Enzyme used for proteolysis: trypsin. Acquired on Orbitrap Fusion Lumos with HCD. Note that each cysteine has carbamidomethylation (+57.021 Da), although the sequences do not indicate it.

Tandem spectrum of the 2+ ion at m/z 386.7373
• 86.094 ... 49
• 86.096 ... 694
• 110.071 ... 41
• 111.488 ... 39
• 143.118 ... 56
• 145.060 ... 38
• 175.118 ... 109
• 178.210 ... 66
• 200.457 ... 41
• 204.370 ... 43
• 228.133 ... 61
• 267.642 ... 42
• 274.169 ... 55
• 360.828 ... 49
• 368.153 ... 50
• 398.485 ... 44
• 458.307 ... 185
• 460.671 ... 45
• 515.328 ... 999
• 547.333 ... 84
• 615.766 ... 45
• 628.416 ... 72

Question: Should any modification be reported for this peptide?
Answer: Modifications to report: none.

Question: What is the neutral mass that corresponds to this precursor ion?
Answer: It is 771.460 Da, since (m/z − 1.00728) × 2 gives that value.

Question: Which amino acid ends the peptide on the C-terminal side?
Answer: Arginine (R)

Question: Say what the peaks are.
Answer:
  175.118 y1 +R
  458.307 y4 +GLI
  515.328 y5 +G
  628.416 y6 +I
  145.060 b2 +SG
  228.133 int. GIG
  86.096 immonium L/I

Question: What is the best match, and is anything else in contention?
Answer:
#1 SGIGGLIR (confidence 95%)

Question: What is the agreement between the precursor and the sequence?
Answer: Calculated m/z 386.7374 implies an error of -0.3 ppm.

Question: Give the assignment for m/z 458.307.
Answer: m/z 458.307 is due to y4, that is, the last 4 residues (GLIR), charge 1+.